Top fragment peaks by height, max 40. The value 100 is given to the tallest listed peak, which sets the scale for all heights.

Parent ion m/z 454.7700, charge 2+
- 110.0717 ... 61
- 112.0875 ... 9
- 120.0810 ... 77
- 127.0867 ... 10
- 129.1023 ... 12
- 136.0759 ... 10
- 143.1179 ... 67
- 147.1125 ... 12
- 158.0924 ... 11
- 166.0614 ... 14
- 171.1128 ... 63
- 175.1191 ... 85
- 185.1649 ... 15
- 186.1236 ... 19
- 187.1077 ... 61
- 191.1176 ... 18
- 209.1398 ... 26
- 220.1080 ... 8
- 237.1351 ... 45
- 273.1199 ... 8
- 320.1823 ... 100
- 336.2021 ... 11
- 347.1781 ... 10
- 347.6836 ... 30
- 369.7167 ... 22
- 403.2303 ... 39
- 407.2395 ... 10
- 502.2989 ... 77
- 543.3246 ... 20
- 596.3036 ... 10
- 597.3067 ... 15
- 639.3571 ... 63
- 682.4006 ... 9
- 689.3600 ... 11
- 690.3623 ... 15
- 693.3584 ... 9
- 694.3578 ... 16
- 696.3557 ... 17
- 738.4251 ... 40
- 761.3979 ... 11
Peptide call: AVVHVIDR, 0.99
Calculated mass: 907.5240 Da
Share of listed intensity explained: 63%
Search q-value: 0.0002
Source protein: FAS1 domain-containing protein (CHLRE_12g492650v5, A0A2K3D1W6)
Organism: Chlamydomonas reinhardtii
Stretches of unproven order: A1-V2, I6-D7
Peak assignments: y1+ = 175.1191, y3+ = 403.2303, y4+ = 502.2989, y5+ = 639.3571, y5++ = 320.1823, y6+ = 738.4251, y6++ = 369.7167, b2+ = 171.1128, b4+ = 407.2395, y1-NH3+ = 158.0924, y2-NH3+ = 273.1199, a2+ = 143.1179, internal VH-CO = 209.1398, internal VH = 237.1351, internal VVH = 336.2021, H immonium = 110.0717, R-NH3 immonium = 112.0875

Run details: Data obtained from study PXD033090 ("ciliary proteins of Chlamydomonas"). Species sampled: Chlamydomonas reinhardtii. The sample: strain: 21gr (CC-1690, mt+); genotype: wild type; material: cilia. Digested with trypsin. Measured on Q Exactive HF (HCD).